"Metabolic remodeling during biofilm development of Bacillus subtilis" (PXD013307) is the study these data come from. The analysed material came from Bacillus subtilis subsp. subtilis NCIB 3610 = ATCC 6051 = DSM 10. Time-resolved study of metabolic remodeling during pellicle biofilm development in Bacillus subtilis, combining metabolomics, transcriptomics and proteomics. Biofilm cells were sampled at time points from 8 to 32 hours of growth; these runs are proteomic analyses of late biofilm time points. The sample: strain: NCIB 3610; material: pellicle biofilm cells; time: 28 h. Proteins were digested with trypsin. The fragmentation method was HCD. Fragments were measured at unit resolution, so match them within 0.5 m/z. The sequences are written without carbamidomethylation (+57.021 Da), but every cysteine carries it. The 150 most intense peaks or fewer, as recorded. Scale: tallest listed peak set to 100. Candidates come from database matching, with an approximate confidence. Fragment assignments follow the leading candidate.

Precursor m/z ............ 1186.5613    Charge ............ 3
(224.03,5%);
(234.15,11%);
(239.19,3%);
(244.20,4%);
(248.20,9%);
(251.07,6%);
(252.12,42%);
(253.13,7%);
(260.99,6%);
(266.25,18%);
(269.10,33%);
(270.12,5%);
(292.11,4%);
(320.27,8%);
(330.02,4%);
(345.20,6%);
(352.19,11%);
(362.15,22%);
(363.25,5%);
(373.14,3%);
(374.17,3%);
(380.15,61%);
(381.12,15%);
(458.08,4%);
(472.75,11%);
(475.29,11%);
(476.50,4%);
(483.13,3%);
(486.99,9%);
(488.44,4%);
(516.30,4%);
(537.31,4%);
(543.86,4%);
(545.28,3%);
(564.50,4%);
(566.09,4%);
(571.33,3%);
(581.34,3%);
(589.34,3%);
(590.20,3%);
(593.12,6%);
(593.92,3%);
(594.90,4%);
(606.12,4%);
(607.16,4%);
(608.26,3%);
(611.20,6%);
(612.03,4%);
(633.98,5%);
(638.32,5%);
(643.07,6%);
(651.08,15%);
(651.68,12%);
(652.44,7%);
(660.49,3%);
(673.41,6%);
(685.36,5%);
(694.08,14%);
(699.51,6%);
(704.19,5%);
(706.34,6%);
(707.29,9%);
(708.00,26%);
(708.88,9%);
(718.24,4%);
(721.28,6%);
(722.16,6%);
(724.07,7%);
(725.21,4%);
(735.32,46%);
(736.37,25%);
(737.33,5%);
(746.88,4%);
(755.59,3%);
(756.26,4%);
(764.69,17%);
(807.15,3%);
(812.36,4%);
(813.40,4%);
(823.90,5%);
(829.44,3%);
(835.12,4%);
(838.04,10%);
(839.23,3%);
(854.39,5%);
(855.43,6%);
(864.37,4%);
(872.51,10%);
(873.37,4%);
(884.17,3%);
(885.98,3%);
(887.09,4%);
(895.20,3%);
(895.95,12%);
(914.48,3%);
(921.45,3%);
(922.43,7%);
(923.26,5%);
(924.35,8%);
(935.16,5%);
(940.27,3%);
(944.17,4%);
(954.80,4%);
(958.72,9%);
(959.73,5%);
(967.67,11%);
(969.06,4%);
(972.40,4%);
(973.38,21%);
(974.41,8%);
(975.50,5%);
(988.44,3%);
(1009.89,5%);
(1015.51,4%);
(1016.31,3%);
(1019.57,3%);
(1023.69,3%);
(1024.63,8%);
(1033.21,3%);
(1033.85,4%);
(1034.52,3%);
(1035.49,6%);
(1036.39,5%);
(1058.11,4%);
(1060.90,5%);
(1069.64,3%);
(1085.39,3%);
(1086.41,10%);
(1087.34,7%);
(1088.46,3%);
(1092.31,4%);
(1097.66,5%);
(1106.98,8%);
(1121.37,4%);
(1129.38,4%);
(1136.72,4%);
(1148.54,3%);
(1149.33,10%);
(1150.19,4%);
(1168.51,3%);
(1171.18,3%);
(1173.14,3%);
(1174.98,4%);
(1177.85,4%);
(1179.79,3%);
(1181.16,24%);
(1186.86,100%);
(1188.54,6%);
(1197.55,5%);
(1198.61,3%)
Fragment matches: 224.03 [a3] | 234.15 [b3-H2O] | 248.20 [y2] | 252.12 [b3] | 345.20 [y3-NH3] | 352.19 [a4 or b7-H2O 2+] | 362.15 [y3] | 363.25 [y3 isotope] | 380.15 [b4] | 381.12 [b4 isotope] | 475.29 [y4] | 638.32 [y5] | 673.41 [y11 2+] | 704.19 [b7-NH3] | 708.00 [b13 2+] | 721.28 [b7] | 735.32 [y6] | 736.37 [y6 isotope] | 838.04 [b15 2+] | 855.43 [y7-NH3] | 872.51 [y7] | 873.37 [y7 isotope] | 967.67 [b18 2+] | 972.40 [b9] | 973.38 [y8] | 974.41 [y8 isotope] | 1085.39 [b10] | 1086.41 [y9] | 1087.34 [y9 isotope] | 1097.66 [b20-H2O 2+]
Candidate peptides:
- GGHQPEDNHITDLLFDGSMFMQITHPYINTK isolated at M+1 (prob. 70%)
- GGHQPEDN[Deamidated]HITDLLFDGSMFMQITHPYINTK (prob. 5%)